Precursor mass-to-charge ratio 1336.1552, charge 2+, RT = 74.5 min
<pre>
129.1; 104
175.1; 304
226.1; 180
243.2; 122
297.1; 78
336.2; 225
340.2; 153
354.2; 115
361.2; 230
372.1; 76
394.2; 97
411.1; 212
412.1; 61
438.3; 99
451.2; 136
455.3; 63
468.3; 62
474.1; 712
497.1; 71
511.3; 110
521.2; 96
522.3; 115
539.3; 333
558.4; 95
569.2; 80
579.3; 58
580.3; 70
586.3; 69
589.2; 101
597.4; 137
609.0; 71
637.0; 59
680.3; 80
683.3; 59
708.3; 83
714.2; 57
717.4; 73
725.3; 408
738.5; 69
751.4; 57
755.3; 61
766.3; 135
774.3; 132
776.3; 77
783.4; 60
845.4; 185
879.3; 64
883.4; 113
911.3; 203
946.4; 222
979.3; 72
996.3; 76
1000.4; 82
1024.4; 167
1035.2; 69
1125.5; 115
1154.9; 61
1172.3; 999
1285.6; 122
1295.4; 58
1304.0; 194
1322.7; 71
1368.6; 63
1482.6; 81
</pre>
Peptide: KPQNAWWLTNM[Oxidation]IPETAGQDIGER (confidence 99%)
Mods: oxidation on M11; Error: +3.7 ppm; Explained intensity: 64%; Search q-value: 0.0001; Species: Salmonella phage; Order taken from the database: K1-P2, N10-M11, P13-E14, G21-E22
Assignments:
* 175.1 = y1
* 226.1 = b2
* 336.2 = b3-H2O
* 354.2 = b3
* 361.2 = y3
* 451.2 = b4-NH3
* 468.3 = b4
* 474.1 = y4
* 511.3 = a5
* 521.2 = b5-H2O
* 522.3 = b5-NH3
* 539.3 = b5
* 589.2 = y5
* 708.3 = b6-NH3
* 717.4 = y6
* 725.3 = b6
* 774.3 = y7
* 845.4 = y8
* 883.4 = a7
* 911.3 = b7
* 946.4 = y9
* 1024.4 = b8
* 1125.5 = b9
* 1172.3 = y11
* 1285.6 = y12
* 1368.6 = b11-H2O
* 1482.6 = b12-NH3

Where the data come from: Source species: Salmonella phage SPN3US. Sample conditions: material: cells; medium: M9CA medium with glucose. Proteolysis: trypsin. Note that the instrument was Orbitrap Fusion Lumos. Expect fragment mass errors of up to 0.5 m/z.